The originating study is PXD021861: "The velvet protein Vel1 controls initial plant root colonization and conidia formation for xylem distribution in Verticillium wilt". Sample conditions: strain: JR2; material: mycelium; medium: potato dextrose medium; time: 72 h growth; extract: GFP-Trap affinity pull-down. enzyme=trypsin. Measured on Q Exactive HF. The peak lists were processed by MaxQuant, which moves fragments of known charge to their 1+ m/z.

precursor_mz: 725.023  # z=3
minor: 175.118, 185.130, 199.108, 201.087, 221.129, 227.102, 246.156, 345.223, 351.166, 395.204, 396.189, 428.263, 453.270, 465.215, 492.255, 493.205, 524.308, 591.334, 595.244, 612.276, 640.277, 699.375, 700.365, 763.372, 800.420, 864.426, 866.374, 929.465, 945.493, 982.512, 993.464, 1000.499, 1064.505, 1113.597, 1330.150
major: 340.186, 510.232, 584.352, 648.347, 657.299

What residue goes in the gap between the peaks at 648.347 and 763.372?
A gap of 115.025 fits aspartate (D), residue mass 115.027.

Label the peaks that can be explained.
175.118 y1, 185.130 int(LA), 199.108 int(PE-CO), 201.087 int(AE), 227.102 int(PE), 246.156 y2, 340.186 int(PEI), 345.223 y3, 396.189 b4, 428.263 y4-CH4SO, 453.270 int(PEIL), 492.255 y4, 493.205 b5-NH3, 510.232 b5, 524.308 int(PEILA), 584.352 y6-CH4SO, 591.334 y5, 640.277 b6-NH3, 648.347 y6, 657.299 b6, 699.375 y7-CH4SO, 763.372 y7, 800.420 y8-CH4SO, 864.426 y8, 866.374 b8-NH3, 929.465 y9-CH4SO, 993.464 y9, 1000.499 y10-CH4SO, 1064.505 y10

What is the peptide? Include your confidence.
(-17.03)-QGLNNFPEILAETDGVM(+15.99)VAR
Assignment confidence: firm

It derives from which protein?
Pyruvate kinase (BJF96_g1219, A0A2J8CF38), residues 258 to 277.

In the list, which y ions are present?
y1, y2, y3, y4, y5, y6, y7, y8, y9 and y10.

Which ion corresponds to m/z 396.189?
m/z 396.189 is labelled b4, which refers to the first 4 residues (QGLN), charge 1+.

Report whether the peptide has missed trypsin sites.
None.